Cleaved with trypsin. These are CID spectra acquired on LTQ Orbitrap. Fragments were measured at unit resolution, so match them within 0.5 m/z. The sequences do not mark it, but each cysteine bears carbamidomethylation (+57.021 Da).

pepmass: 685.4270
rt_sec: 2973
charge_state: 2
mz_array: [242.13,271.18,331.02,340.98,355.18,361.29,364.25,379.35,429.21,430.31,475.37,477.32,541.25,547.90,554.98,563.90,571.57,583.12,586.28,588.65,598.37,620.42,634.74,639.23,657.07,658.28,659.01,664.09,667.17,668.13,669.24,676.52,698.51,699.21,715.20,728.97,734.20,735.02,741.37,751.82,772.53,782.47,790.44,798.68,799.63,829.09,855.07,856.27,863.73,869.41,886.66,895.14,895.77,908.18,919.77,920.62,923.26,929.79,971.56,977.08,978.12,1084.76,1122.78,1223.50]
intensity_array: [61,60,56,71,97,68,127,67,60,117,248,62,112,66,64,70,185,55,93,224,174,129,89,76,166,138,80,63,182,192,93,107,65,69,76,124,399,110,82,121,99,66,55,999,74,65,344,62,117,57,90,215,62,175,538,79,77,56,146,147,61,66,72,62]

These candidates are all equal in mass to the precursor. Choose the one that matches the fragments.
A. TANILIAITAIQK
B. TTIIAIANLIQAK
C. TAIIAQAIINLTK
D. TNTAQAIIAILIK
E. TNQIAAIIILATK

C
Matched fragment ions of the b and y series: 3 for A, 5 for B, 13 for C, 3 for D and 4 for E.

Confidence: very high
Explained peaks:
361.29 → y3
475.37 → y4
598.37 → b6
676.52 → prec-H2O 2+
772.53 → y7
782.47 → b8
895.77 → b9
971.56 → y9
1084.76 → y10
1122.78 → b11